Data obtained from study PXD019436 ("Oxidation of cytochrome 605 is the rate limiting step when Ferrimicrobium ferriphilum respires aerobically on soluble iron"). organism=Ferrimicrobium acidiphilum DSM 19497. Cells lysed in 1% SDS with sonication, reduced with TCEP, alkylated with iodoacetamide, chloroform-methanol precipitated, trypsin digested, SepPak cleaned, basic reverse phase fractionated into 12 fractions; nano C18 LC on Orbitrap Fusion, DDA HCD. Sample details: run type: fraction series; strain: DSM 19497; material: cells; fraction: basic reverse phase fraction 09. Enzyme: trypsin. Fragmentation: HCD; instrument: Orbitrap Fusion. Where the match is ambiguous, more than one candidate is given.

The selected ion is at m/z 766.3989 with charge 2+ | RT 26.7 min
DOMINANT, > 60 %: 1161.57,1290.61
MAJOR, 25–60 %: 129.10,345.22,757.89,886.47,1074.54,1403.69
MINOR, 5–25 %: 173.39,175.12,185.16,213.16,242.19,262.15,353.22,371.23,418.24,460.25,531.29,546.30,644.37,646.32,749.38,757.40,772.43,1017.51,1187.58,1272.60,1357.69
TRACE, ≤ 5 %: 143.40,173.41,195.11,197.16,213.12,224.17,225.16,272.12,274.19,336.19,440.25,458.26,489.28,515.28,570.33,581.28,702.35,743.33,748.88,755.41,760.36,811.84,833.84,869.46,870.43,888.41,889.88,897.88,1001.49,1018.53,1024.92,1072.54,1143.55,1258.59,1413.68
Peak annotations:
mz,ion
175.12,y1
274.19,y2
345.22,y3
460.25,y4
531.29,y5
644.37,y6
772.43,y7
886.47,y8
1017.51,y9
1074.54,y10
1161.57,y11
581.28,y11++
1290.61,y12
1403.69,y13
702.35,y13++
242.19,b2
371.23,b3
458.26,b4
515.28,b5
646.32,b6
760.36,b7
888.41,b8
1001.49,b9
1072.54,b10
1187.58,b11
1258.59,b12
1357.69,b13
755.41,y7-NH3
869.46,y8-NH3
1143.55,y11-H2O
1272.60,y12-H2O
224.17,b2-H2O
225.16,b2-NH3
353.22,b3-H2O
440.25,b4-H2O
743.33,b7-NH3
757.40,precursor-H2O++
757.89,precursor-NH3++
Peptide: KLESGMNQLADAVR
Match probability: 99%
Other possibilities: none
Theoretical neutral mass: 1530.7824 Da | Error: +0.5 ppm | Explained intensity: 79% | Cleavages seen: 13 of 13 | Species: Ferrimicrobium acidiphilum | Precursor neutral mass: 1530.783 Da | Stretches of unproven order: none